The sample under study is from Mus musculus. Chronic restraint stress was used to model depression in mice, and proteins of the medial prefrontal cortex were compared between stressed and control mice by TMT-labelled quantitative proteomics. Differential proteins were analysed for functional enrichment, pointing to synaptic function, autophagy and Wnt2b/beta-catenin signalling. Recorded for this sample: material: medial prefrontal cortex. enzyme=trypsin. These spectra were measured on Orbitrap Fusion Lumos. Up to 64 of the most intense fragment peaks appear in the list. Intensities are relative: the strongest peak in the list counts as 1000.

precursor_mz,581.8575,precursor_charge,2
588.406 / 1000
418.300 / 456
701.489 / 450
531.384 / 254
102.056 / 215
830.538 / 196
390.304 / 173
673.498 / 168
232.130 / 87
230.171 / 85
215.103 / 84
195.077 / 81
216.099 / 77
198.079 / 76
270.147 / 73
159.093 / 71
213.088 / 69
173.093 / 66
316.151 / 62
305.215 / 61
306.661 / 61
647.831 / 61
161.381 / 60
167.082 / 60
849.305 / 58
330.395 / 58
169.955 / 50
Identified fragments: 232.13 is y2; 418.30 is b1; 531.38 is b2; 588.41 is b3; 701.49 is b4; 830.54 is b5; 215.10 is y2-NH3; 316.15 is y3-NH3; 390.30 is a1; 673.50 is a4; 216.10 is int(TN); 102.06 is E immonium; 305.22 is cleaved tag
Match: [TMTpro]-LLGLETNV [99%]
Modified residues: a TMTpro tag on the N-terminus | Elemental formula: C46[13C]7H92N10[15N]2O16 | Intensity explained: 78% | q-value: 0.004 | Protein: Rho guanine nucleotide exchange factor 26 (Arhgef26, D3YYY8) | Protein positions: 862-869 | Organism: Mus musculus | Stretches of unproven order: N7-V8